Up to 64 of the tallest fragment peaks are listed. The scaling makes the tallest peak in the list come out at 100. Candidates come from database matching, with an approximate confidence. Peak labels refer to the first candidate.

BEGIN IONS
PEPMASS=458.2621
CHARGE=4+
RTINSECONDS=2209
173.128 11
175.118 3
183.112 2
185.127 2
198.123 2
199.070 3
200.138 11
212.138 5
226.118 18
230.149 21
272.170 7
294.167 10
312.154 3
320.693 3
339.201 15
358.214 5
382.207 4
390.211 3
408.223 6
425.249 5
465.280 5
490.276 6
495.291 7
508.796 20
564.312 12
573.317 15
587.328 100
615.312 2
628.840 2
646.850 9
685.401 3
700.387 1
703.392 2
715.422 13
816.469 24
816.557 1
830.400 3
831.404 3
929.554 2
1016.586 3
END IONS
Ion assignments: y1 +R = 175.118, y2 +P = 272.170, y4 +AF = 490.276, y5 +P = 587.328, y5^2+ = 294.167, y6 +K = 715.422, y6^2+ = 358.214, y7 +T = 816.469, y8 +I = 929.554, y8^2+ = 465.280, y9 +S = 1016.586, y9^2+ = 508.796, y10^2+ +E = 573.317, y11^2+ +F = 646.850, y12^2+ +L = 703.392, b2 +AK = 200.138, b4 +PQ = 425.249, b6 +LF = 685.401, y10-H2O^2+ = 564.312, b2-NH3 = 183.112, b4-NH3 = 408.223, internal-PQ-CO = 198.123, internal-TK-H2O = 212.138, internal-PQ = 226.118, internal-TK = 230.149, internal-PQL = 339.201, internal-PQLFE = 615.312
Interpretation: AKPQLFESITKPAFPR
How sure: very strong
Modifications: none
Theoretical neutral mass: 1829.0200 Da
Share of listed intensity explained: 88%
Bonds covered: 12 of 15
Residues whose order the peaks leave open: A1-K2, P3-Q4, A13-F14

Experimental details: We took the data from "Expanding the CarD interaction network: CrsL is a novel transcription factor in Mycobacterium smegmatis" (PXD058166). Biological source: Mycolicibacterium smegmatis. Digestion protease: trypsin. Precursors were fragmented using HCD; instrument: Orbitrap Fusion Lumos.